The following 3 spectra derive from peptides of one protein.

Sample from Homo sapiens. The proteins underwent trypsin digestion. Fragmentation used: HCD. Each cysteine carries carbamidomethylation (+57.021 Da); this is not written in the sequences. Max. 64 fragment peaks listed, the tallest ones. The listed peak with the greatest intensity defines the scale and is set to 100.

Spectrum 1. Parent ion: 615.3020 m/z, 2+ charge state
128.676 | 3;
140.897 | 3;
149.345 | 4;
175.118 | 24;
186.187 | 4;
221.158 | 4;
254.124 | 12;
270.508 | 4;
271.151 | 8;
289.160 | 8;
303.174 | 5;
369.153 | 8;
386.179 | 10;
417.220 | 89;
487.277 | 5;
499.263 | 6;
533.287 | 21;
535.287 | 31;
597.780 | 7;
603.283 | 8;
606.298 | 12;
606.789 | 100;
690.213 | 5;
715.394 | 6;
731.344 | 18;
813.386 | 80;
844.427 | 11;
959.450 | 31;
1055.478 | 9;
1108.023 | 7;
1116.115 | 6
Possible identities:
1. NRDLQADNQR (0.99)
Fragment assignments: [(606.789, "p-NH3^2"), (417.220, "y3"), (813.386, "b7"), (959.450, "y8"), (175.118, "y1"), (731.344, "y6"), (606.298, "p-H2O^2"), (254.124, "b2-NH3"), (844.427, "y7"), (386.179, "b3"), (1055.478, "b9"), (271.151, "b2"), (603.283, "y5"), (369.153, "b3-NH3"), (499.263, "b4"), (303.174, "y2")]

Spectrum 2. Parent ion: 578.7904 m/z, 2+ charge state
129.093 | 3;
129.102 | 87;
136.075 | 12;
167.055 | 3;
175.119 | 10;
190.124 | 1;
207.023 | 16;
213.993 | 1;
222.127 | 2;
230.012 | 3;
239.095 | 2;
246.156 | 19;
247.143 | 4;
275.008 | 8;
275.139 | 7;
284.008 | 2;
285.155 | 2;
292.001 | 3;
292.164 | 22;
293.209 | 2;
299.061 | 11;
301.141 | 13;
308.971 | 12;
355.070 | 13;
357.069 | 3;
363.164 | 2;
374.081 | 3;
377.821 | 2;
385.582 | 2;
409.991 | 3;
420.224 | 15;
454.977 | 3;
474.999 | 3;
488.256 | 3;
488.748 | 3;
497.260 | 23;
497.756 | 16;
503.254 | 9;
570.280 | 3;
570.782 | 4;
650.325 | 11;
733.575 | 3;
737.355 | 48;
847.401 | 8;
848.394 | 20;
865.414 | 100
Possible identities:
1. YKQSFQEAR (0.99)
Fragment assignments: [(865.414, "y7"), (737.355, "y6"), (497.260, "y8^2"), (292.164, "b2"), (848.394, "y7-NH3"), (246.156, "y2"), (420.224, "b3"), (136.075, "imm(Y)"), (650.325, "y5"), (175.119, "y1"), (503.254, "y4"), (847.401, "y7-H2O"), (275.139, "b2-NH3"), (570.782, "p-NH3^2 13C"), (488.748, "y8-NH3^2"), (570.280, "p-NH3^2"), (488.256, "y8-H2O^2"), (363.164, "internal QSF")]

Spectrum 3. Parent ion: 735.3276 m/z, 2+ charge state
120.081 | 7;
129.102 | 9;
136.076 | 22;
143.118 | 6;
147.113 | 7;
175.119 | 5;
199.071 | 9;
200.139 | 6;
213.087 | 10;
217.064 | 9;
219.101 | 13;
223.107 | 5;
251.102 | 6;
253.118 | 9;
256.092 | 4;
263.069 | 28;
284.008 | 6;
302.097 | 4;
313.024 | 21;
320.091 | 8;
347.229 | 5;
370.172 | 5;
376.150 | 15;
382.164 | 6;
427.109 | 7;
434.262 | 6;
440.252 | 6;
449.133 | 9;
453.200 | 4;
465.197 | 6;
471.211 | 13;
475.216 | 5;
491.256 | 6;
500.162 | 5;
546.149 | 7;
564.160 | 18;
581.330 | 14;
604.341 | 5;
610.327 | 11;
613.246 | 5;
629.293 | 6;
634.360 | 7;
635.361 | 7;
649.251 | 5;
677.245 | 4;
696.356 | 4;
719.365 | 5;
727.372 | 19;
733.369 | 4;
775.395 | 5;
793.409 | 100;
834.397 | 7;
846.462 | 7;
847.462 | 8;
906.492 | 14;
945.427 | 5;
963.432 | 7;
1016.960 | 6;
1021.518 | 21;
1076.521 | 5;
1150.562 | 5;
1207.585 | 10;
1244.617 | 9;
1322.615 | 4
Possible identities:
1. M(ox)DGEDIPDFSSLK (0.99)
Fragment assignments: [(793.409, "y7"), (263.069, "b2"), (1021.518, "y9"), (564.160, "b5"), (581.330, "y5"), (906.492, "y8"), (1207.585, "y11"), (213.087, "internal PD"), (449.133, "b4"), (129.102, "y1-H2O"), (199.071, "b2-CH4SO"), (320.091, "b3"), (120.081, "imm(F)"), (147.113, "y1"), (546.149, "b5-H2O"), (434.262, "y4"), (347.229, "y3"), (1150.562, "y10"), (613.246, "b6-CH4SO"), (649.251, "a6"), (775.395, "y7-H2O"), (500.162, "b5-CH4SO"), (677.245, "b6"), (696.356, "y6"), (302.097, "internal DGE"), (1322.615, "y12"), (256.092, "b3-CH4SO")]

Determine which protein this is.
Nuclear distribution protein nudE-like 1 (NDEL1, Q9GZM8).

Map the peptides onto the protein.
MDGEDIPDFSSLK (1-13), YKQSFQEAR (26-34), NRDLQADNQR (62-71).

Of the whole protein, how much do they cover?
32 of 345 residues, which is 9%.